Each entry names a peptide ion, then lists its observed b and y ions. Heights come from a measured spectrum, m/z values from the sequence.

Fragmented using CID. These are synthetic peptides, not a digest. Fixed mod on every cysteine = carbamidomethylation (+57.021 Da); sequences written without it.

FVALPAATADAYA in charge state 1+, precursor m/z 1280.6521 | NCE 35
599.3552 4 b6
670.3923 6 b7
682.3043 2 y7
753.3414 3 y8
771.4399 8 b8
842.4771 10 b9
850.3941 39 y9
957.5040 14 b10
963.4782 15 y10
1028.5411 43 b11
1034.5153 4 y11
1191.6045 100 b12

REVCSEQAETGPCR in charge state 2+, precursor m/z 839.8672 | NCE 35
286.1510 3 b2
385.2194 4 b3
432.2024 4 y3
480.7138 3 b8^2
489.2238 13 y4
545.2501 5 b4
590.2715 93 y5
632.2820 6 b5
719.3141 5 y6
752.8114 3 b13^2
761.3246 39 b6
790.3512 14 y7
889.3832 15 b7
918.4098 25 y8
960.4203 21 b8
1047.4524 9 y9
1089.4629 100 b9
1134.4844 12 y10
1190.5106 21 b10
1247.5321 20 b11
1294.5150 7 y11
1393.5835 16 y12
1504.6155 7 b13
1522.6261 17 y13

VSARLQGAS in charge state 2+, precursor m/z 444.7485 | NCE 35
177.0870 2 y2
187.1077 7 b2
234.1084 7 y3
328.1979 4 b6^2
351.6983 7 y7^2
356.7086 3 b7^2
362.1670 6 y4
392.2272 100 b8^2
395.2143 5 y8^2
414.2459 8 b4
475.2511 4 y5
527.3300 11 b5
631.3522 4 y6
655.3886 47 b6
702.3893 20 y7
712.4100 10 b7
783.4471 17 b8
789.4213 9 y8

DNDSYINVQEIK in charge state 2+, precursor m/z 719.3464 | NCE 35
230.0771 3 b2
260.1969 6 y2
345.1041 7 b3
389.2395 18 y3
432.1361 12 b4
517.2980 42 y4
547.2980 3 y9^2
595.1995 19 b5
604.8115 22 y10^2
616.3665 19 y5
661.8329 8 y11^2
708.2835 35 b6
730.4094 85 y6
822.3264 12 b7
843.4935 100 y7
921.3948 29 b8
1006.5568 38 y8
1049.4534 12 b9
1093.5887 19 y9
1178.4960 7 b10
1208.6157 11 y10
1291.5801 18 b11

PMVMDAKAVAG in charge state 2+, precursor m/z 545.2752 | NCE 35
229.1005 43 b2
246.1448 2 y3
317.1819 2 y4
328.1689 35 b3
387.1879 3 b7^2
422.7064 14 b8^2
431.2286 8 y9^2
445.2769 12 y5
459.2094 18 b4
472.2406 31 b9^2
496.7488 5 y10^2
507.7592 30 b10^2
516.3140 45 y6
574.2364 30 b5
631.3409 31 y7
645.2735 39 b6
762.3815 67 y8
773.3685 10 b7
844.4056 17 b8
861.4499 100 y9
943.4740 36 b9
992.4904 11 y10

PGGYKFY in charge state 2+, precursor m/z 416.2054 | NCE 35
155.0815 17 b2
182.0812 52 y1
212.1030 7 b3
252.1343 1 b5^2
310.6576 2 y4^2
325.6685 84 b6^2
329.1496 67 y2
375.1663 30 b4
457.2445 7 y3
503.2613 51 b5
620.3079 5 y4
650.3297 31 b6
677.3293 43 y5
734.3508 100 y6

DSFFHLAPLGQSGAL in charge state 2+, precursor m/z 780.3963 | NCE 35
347.1925 4 y4
475.2511 1 y5
514.7636 2 b9^2
532.2725 8 y6
543.2744 2 b10^2
607.3036 3 b11^2
634.2620 2 b5
645.3566 2 y7
650.8196 7 b12^2
679.3668 20 y13^2
714.8489 100 b14^2
722.8828 1 y14^2
742.4094 88 y8
747.3461 8 b6
813.4465 5 y9
818.3832 90 b7
915.4359 1 b8
926.5306 2 y10
1028.5200 19 b9
1063.5895 2 y11
1085.5415 4 b10
1213.6000 15 b11
1300.6321 5 b12
1357.7263 1 y13

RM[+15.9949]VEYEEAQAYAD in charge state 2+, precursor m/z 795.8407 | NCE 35
368.1452 6 y3
403.2122 2 b3
439.1823 4 y4
512.7239 1 b8^2
532.2548 7 b4
567.2409 5 y5
576.7531 4 b9^2
612.2717 50 b10^2
638.2780 6 y6
693.8033 79 b11^2
695.3181 6 b5
729.3219 100 b12^2
767.3206 8 y7
824.3607 5 b6
896.3632 2 y8
953.4033 6 b7
1024.4404 7 b8
1059.4265 2 y9
1152.4990 14 b9
1188.4691 1 y10
1223.5361 24 b10
1386.5995 2 b11

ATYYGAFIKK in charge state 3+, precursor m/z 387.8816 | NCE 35
173.0921 9 b2
332.2130 1 y6^2
413.7447 7 y7^2
495.2764 100 y8^2
545.8002 8 y9^2
663.4188 1 y6

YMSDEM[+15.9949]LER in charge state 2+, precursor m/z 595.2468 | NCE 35
175.1190 1 y1
295.1111 16 b2
304.1616 4 y2
382.1431 3 b3
417.2456 3 y3
448.1949 3 y7^2
497.1701 3 b4
513.7151 6 y8^2
564.2810 7 y4
693.3236 7 y5
773.2480 2 b6
808.3505 8 y6
886.3321 2 b7
895.3826 100 y7
1015.3747 4 b8
1026.4231 3 y8

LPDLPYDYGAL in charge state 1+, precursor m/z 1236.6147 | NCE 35
423.2238 2 y4
439.2551 4 b4
536.3079 2 b5
538.2507 1 y5
699.3712 11 b6
701.3141 30 y6
798.3668 100 y7
814.3981 56 b7
911.4509 35 y8
977.4615 37 b8
1026.4779 3 y9
1034.4829 19 b9
1105.5200 78 b10
1123.5306 15 y10